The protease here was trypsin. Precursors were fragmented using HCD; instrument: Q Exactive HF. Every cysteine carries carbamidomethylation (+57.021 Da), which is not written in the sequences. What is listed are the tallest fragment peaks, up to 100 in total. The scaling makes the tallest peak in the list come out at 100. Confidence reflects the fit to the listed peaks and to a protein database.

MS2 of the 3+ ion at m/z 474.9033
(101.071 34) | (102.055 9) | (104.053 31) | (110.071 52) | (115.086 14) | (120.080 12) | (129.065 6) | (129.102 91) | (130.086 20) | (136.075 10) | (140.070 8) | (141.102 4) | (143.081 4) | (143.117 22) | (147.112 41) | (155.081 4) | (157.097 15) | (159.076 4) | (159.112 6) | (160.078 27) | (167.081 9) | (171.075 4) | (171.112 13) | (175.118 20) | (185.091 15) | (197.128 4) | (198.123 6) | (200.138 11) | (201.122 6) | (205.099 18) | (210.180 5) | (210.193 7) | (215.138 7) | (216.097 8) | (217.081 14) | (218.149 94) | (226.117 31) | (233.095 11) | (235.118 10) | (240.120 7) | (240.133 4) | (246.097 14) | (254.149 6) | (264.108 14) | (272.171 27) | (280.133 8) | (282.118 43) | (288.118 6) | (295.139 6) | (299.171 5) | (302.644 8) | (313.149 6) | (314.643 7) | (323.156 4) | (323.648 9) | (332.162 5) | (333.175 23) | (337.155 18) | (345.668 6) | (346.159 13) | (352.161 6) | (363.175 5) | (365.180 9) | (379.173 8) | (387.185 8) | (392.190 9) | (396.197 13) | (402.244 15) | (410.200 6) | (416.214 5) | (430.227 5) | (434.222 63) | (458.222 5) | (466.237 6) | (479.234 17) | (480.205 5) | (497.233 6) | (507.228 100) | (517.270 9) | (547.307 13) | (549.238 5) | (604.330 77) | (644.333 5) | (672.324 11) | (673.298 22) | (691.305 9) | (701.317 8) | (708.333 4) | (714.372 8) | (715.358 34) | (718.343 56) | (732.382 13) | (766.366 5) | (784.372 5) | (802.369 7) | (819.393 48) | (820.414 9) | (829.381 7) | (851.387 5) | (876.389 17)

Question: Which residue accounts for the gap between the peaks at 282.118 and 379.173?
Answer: The gap equals 97.055 and corresponds to proline (P), which has a residue mass of 97.053.

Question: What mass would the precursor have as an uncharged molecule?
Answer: 1421.688 Da, which is the difference m/z − 1.00728 multiplied by 3.

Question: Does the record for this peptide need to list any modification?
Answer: The answer is no.

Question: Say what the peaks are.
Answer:
147.112: y1
218.149: y2
333.175: y3
434.222: y4
547.307: y5
604.330: y6
732.382: y7
282.118: b3
379.173: b4
507.228: b5
302.644: b6²⁺
691.305: b7
346.159: b7²⁺
876.389: b9
129.102: y1-H2O
130.086: y1-NH3
200.138: y2-H2O
201.122: y2-NH3
416.214: y4-H2O
714.372: y7-H2O
715.358: y7-NH3
264.108: b3-H2O
673.298: b7-H2O
337.155: b7-H2O²⁺
479.234: a5
143.117: internal-GI-CO
157.097: internal-PS-CO
167.081: internal-PS-H2O
171.112: internal-GI
185.091: internal-PS
197.128: internal-IT-H2O
198.123: internal-PQ-CO
215.138: internal-IT
216.097: internal-SQ
217.081: internal-TD
226.117: internal-PQ
235.118: internal-HP
288.118: internal-TDA
295.139: internal-QPS-H2O
299.171: internal-QGI
313.149: internal-QPS
363.175: internal-HPQ
387.185: internal-GITD
410.200: internal-PQPS
101.071: imm Q
110.071: imm H

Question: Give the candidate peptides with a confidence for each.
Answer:
#1 GSHPQPSQGITDAK, probability 0.99

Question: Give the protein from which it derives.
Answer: Pancreatic secretory granule membrane major glycoprotein GP2-like (LOC116300795, A0A6P8IFQ9, Actinia tenebrosa), residues 195 to 208.

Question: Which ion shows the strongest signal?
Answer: The signal at m/z 507.228 corresponds to b5, namely the first 5 residues (GSHPQ), charge 1+.

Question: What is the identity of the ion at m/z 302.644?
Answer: Peak m/z 302.644 -> b6²⁺: the first 6 residues (GSHPQP), charge 2+.